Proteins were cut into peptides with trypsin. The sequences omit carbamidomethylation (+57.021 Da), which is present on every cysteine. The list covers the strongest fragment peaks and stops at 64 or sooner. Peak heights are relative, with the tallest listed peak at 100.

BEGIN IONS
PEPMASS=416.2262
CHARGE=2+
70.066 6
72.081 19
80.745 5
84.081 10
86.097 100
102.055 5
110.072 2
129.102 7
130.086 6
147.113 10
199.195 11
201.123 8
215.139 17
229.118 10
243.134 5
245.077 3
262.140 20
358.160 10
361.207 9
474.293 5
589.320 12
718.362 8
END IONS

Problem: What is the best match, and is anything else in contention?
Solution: LQ[Deamidated]DLVDK [secure, 99%]

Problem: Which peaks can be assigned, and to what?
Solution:
147.113,y1
262.140,y2
361.207,y3
474.293,y4
589.320,y5
718.362,y6
243.134,b2
358.160,b3
129.102,y1-H2O
130.086,y1-NH3
215.139,a2
201.123,int DL-CO
229.118,int DL
245.077,int Q[Deamidated]D
72.081,imm V
84.081,imm K-NH3
86.097,imm L/I

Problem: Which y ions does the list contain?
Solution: y1, y2, y3, y4, y5 and y6.

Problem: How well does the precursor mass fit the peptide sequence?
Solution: Taking 416.2266 as the calculated m/z, the error equals -0.8 ppm.

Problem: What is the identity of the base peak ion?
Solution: m/z: 86.097 | Ion: imm L/I | Description: the immonium ion of leucine or isoleucine

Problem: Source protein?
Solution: Myosin-3 (Myh3, P12847), residues 1865 to 1871; number of other genes with the same peptide: 17.